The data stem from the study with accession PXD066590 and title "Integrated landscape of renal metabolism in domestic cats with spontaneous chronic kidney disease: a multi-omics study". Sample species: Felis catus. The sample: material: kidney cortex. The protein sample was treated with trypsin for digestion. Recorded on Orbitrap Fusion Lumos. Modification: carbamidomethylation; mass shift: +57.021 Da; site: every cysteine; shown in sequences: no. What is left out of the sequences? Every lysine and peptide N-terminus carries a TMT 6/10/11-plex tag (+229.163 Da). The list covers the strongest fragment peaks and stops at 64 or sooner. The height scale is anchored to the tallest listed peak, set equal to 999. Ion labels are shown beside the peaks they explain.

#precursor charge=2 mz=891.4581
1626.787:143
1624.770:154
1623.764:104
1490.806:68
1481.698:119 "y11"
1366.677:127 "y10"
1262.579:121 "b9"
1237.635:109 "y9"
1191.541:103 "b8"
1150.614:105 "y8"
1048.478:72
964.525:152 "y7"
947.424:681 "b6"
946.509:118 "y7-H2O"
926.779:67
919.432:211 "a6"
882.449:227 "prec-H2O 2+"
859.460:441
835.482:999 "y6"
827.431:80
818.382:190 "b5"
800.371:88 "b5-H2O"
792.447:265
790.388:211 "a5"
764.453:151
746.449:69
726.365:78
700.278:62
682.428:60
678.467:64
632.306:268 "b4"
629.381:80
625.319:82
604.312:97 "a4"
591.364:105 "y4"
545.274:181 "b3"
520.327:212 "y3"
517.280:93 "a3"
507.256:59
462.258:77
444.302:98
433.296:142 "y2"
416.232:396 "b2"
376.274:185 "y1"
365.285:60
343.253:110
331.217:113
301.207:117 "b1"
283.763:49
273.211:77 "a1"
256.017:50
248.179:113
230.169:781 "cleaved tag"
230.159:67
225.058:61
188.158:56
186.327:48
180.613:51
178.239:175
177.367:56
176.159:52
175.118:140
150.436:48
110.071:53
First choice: ADESWEPFASGK 0.99
Precursor error: -1.2 ppm
Matched intensity: 63%
Bonds covered: 10 of 11
Taxon: Felis catus
Termini: one end was not made by the enzyme